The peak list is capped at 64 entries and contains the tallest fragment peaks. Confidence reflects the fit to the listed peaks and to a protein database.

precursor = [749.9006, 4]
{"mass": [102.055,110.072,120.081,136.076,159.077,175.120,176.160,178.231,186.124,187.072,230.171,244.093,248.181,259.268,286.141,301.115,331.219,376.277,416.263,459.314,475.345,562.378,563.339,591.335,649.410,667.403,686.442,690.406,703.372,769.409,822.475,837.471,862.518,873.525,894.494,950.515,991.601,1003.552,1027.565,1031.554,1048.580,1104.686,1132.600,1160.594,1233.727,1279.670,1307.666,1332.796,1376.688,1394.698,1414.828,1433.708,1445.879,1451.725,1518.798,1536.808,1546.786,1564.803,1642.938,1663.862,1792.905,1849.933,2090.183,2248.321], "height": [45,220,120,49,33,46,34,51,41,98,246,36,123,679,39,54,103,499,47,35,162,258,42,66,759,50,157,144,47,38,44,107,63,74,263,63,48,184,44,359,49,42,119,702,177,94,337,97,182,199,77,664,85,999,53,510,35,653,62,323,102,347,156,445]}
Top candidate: [TMT6plex]-TPYVFGHEFSGIVEGVGENVSSVK[TMT6plex]
Conf.: 99%
Other possibilities: none
Chemical formula: C131[13C]8H212N30[15N]2O41
Cleavages seen: 20 of 23
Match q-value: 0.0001
Protein: L-threonine 3-dehydrogenase (tdh, O31776)
Precursor neutral mass: 2995.573 Da
Fragment ions: immonium E (102.06); immonium H (110.07); immonium F (120.08); immonium Y (136.08); EG-CO internal (159.08); EG internal (187.07); intact tag (230.17); EN internal (244.09); VEG internal (286.14); GEN internal (301.12); b1+ (331.22); y1+ (376.28); y2+ (475.35); y3+ (562.38); a3+ (563.34); b3+ (591.34); y4+ (649.41); b4+ (690.41); b5+ (837.47); y6+ (862.52); b6+ (894.49); a7+ (1003.55); b7+ (1031.55); y8+ (1048.58); a8+ (1132.60); b8+ (1160.59); a9+ (1279.67); b9+ (1307.67); b10-H2O+ (1376.69); b10+ (1394.70); b11-H2O+ (1433.71); b11+ (1451.73); a12+ (1536.81); b12-H2O+ (1546.79); b12+ (1564.80); b13+ (1663.86); b14+ (1792.91); b15+ (1849.93)

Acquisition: organism=Bacillus subtilis PY79. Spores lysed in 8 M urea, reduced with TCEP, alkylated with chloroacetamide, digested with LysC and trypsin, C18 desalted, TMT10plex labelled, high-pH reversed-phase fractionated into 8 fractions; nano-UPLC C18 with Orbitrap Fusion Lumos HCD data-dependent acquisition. Experimental condition: strain: PY79; material: mature spores; extract: high pH reversed-phase peptide fraction; fraction: 5. Digestion: trypsin.